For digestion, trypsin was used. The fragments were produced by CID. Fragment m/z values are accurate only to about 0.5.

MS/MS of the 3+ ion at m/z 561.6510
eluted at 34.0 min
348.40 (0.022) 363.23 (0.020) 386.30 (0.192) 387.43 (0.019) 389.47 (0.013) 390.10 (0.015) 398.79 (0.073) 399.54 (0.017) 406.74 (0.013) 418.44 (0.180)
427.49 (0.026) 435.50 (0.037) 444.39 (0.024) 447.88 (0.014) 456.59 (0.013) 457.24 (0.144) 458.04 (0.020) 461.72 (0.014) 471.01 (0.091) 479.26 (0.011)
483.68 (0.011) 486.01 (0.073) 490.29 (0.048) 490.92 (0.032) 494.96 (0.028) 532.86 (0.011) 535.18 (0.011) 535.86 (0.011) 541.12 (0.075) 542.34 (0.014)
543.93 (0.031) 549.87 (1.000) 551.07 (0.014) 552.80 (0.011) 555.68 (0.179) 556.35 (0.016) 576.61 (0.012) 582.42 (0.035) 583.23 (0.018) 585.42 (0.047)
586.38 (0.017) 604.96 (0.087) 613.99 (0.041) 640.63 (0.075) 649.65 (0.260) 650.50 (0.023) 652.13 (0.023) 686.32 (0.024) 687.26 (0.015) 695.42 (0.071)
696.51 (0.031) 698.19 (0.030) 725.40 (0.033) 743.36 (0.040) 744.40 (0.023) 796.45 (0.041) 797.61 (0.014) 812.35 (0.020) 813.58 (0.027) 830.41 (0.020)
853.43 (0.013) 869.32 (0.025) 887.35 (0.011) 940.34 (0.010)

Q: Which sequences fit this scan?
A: [TMT6plex]-ALPALTGSGTQAPNR 99%

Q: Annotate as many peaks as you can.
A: 386.30 y3 or a2, 418.44 b7-H2O²⁺, 444.39 y9²⁺, 457.24 y4, 471.01 b8²⁺, 494.96 y10²⁺, 549.87 b10²⁺, 555.68 prec-H2O³⁺, 582.42 b4, 583.23 b4 13C, 585.42 y5, 586.38 y5 13C, 604.96 b11-H2O²⁺, 613.99 b11²⁺, 649.65 b12²⁺, 686.32 y6, 695.42 b5, 696.51 b5 13C, 725.40 y7-H2O, 743.36 y7, 744.40 y7 13C, 796.45 b6, 797.61 b6 13C, 812.35 y8-H2O, 830.41 y8

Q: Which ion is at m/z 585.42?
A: Peak at m/z 585.42, assigned y5: the last 5 residues (QAPNR), charge 1+.

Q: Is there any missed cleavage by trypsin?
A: It has none.

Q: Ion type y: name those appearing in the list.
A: y4, y5, y6, y7, y8, y9 and y10.